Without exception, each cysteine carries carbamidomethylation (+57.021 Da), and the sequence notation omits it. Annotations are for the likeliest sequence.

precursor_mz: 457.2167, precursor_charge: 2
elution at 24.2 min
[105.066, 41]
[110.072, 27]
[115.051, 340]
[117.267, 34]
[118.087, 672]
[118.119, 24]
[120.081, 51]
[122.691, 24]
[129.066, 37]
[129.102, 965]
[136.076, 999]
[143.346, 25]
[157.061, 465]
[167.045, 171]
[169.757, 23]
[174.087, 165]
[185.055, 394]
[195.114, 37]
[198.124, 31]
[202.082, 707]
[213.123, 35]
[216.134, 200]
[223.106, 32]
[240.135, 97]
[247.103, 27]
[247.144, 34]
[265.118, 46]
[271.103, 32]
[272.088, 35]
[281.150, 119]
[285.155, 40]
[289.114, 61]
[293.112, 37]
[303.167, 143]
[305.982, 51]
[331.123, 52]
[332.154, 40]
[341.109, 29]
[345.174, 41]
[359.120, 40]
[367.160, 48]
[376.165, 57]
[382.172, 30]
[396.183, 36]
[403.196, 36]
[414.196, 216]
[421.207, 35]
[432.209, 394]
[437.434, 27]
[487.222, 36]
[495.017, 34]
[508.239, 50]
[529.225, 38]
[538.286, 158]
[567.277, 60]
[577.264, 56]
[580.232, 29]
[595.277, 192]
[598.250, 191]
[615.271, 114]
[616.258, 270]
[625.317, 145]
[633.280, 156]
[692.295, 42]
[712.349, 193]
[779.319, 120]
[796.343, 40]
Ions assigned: 118.087 (y1 +V) | 281.150 (y2 +Y) | 538.286 (y4 +KE) | 625.317 (y5 +S) | 712.349 (y6 +S) | 202.082 (b2 +SN) | 289.114 (b3 +S) | 633.280 (b6 +SKE) | 796.343 (b7 +Y) | 185.055 (b2-NH3) | 271.103 (b3-H2O) | 272.088 (b3-NH3) | 359.120 (b4-NH3) | 615.271 (b6-H2O) | 616.258 (b6-NH3) | 779.319 (b7-NH3) | 174.087 (a2) | 198.124 (SK-H2O internal) | 216.134 (SK internal) | 265.118 (EY-CO internal) | 285.155 (SSK-H2O internal) | 293.112 (EY internal) | 303.167 (SSK internal) | 345.174 (SKE internal) | 403.196 (KEY-H2O internal) | 421.207 (KEY internal) | 432.209 (SSKE internal) | 508.239 (SKEY internal) | 136.076 (imm(Y))
Putative peptide: SNSSKEYV
How sure: very strong, 98%
Elemental formula: C38H60N10O16
Mass error: -0.0 ppm
Share of listed intensity explained: 59%
Bonds covered: 5 of 7
Precursor neutral mass: 912.419 Da

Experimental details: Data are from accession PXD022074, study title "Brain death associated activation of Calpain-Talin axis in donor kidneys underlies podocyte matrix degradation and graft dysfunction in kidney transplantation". Organism of origin: Homo sapiens. Conditions of this sample: run type: fraction series; material: kidney cortex biopsy, pooled; fraction: gel slice 21. The enzyme used for digestion was trypsin. The mass spectrometer was Q Exactive HF.